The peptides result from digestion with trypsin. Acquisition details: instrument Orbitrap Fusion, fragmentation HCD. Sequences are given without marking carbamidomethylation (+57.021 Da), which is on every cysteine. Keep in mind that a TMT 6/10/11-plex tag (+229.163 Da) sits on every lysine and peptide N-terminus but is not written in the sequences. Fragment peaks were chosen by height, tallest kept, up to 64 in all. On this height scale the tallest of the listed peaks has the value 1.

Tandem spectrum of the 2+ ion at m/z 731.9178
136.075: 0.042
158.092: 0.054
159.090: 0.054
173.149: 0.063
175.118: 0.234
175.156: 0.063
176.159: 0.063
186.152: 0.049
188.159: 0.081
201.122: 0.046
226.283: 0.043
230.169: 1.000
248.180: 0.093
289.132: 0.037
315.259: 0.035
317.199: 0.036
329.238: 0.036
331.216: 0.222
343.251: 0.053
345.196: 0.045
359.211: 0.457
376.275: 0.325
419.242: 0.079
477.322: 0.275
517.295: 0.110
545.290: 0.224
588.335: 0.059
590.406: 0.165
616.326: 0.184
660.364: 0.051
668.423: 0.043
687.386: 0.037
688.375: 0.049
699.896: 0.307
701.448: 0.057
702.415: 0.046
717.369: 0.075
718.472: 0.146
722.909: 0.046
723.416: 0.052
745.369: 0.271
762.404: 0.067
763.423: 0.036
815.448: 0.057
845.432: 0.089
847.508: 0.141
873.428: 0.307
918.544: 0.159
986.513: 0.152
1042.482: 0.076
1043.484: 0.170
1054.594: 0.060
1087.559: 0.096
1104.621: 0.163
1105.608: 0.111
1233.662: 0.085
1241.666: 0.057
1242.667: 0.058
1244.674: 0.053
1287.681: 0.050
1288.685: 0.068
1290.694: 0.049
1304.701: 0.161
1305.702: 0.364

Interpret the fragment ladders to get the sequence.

The 2+ precursor ion, m/z 731.9178, has neutral mass 1461.821 Da.

y series from the C-terminal end, starting value H2O + H+ (19.018):
y1 376.275: +357.257 = K(+229.16)
y2 477.322: +101.047 = T
y3 590.406: +113.084 = L/I
y5 847.508: +257.102 = a gap that could be A + W, or C(+57.02) + P, or E + Q
y6 918.544: +71.036 = A
y7 1104.621: +186.077 = W
Taking the last y ion from MH+ leaves 358.21 = E with the terminal +229.16

The b series is read from the N-terminus and starts from a proton (1.007):
b1 359.211: +358.204 = E with the terminal +229.16
b2 545.290: +186.079 = W
b3 616.326: +71.036 = A
b4 745.369: +129.043 = E
b5 873.428: +128.059 = Q
b6 986.513: +113.085 = L/I
b7 1087.559: +101.046 = T
Final b -> MH+ less water: 357.26 = K(+229.16)

Assigned peptide EWAEQLTK, theoretical mass 1461.823 Da. The ladders do not distinguish L from I.

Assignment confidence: 99%
Fragment ions: [(376.28, "y1"), (477.32, "y2"), (590.41, "y3"), (847.51, "y5"), (918.54, "y6"), (1104.62, "y7"), (359.21, "b1"), (545.29, "b2"), (616.33, "b3"), (745.37, "b4"), (873.43, "b5"), (986.51, "b6"), (1087.56, "b7"), (331.22, "a1"), (517.30, "a2"), (588.34, "a3"), (845.43, "a5"), (722.91, "precursor-H2O++"), (159.09, "imm(W)"), (230.17, "tag ion"), (723.42, "precursor-H2O++ 13C")]